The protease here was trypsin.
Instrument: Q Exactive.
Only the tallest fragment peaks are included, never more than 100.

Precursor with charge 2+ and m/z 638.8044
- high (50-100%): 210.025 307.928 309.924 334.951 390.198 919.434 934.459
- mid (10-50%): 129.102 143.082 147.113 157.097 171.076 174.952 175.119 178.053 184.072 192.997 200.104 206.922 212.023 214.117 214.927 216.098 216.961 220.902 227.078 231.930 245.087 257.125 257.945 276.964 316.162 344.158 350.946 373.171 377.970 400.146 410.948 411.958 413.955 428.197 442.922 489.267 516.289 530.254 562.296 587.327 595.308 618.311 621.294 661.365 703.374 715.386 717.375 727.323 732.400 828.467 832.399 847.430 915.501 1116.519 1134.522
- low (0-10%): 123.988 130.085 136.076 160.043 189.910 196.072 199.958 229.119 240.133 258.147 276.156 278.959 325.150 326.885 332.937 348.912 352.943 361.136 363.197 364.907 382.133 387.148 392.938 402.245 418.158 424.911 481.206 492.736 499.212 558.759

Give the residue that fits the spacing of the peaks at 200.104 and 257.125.
The residue mass of glycine (G) is 57.021, which matches the gap of 57.021.

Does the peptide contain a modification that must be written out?
Yes, the following: carbamylation on the N-terminus.

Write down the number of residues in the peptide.
The peptide is 12 residues long.

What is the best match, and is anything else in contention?
(carb)-VGGTSDVEVNEK
ID confidence: good

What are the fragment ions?
129.102 y1-H2O; 130.085 y1-NH3; 143.082 b1; 147.113 y1; 200.104 b2; 216.098 int GGT; 257.125 b3; 258.147 y2-H2O; 276.156 y2; 361.136 int GTSD; 373.171 y3-NH3; 390.198 y3; 489.267 y4; 530.254 y10-H2O 2+; 558.759 y11-H2O 2+; 618.311 y5; 717.375 y6; 832.399 y7; 919.434 y8; 1116.519 y11-H2O; 1134.522 y11

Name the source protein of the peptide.
60 kDa heat shock protein, mitochondrial (HSPD1, P10809), residues 406 to 417.